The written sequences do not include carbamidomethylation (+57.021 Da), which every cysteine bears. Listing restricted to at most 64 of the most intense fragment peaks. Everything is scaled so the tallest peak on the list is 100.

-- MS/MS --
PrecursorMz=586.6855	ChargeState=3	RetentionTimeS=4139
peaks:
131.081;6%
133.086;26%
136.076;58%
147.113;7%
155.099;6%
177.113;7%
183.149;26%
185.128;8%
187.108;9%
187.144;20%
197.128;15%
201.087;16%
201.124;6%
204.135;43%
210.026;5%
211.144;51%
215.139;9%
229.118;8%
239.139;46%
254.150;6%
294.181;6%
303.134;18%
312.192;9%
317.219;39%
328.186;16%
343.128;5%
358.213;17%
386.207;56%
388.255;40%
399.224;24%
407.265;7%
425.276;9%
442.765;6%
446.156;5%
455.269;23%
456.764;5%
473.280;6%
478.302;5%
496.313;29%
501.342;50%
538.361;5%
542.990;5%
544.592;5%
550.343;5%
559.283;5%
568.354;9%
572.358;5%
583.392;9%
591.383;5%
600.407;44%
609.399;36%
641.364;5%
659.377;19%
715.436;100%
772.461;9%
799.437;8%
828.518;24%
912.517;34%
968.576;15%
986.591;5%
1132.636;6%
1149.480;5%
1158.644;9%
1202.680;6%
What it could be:
- IPLTLAYGTLDVLALGK, 98%
PTMs: none
Molecular formula: C83H140N18O23
Monoisotopic mass: 1757.0339 Da
Share of listed intensity explained: 71%
Bond coverage: 13 of 16
Protein: Sll0513 protein (sll0513, Q55474)
Taxon: Synechocystis sp.
Precursor neutral mass: 1757.035 Da
Residues whose order the peaks leave open: I1-P2, L3-T4, G8-T9
Assignments: imm Y 136.076; y1 147.113; a2 183.149; LA internal 185.128; y2-NH3 187.108; LT-CO internal 187.144; LT-H2O internal 197.128; LD-CO internal 201.124; y2 204.135; b2 211.144; LT internal 215.139; LD internal 229.118; PLT-H2O internal 294.181; PLT internal 312.192; y3 317.219; LDV internal 328.186; y4 388.255; DVLA internal 399.224; b4-H2O 407.265; b4 425.276; PLTLA internal 496.313; y5 501.342; b5 538.361; b6-H2O 591.383; y6 600.407; b6 609.399; PLTLAY internal 659.377; y7 715.436; b7 772.461; y8 828.518; b9-H2O 912.517; y10-H2O 968.576; y10 986.591; y11-NH3 1132.636; b11 1158.644; y12-H2O 1202.680

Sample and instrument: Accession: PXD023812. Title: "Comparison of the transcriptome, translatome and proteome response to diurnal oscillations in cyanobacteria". The sample is from Synechocystis sp. PCC 6803 substr. GT-I. The sample: strain: PCC 6803 substrain GT-I; material: cells; medium: BG-11; setting: turbidostat photobioreactor, artificial day-night light regime, 7% CO2. The digesting enzyme was trypsin. Fragmentation: HCD; instrument: Q Exactive HF.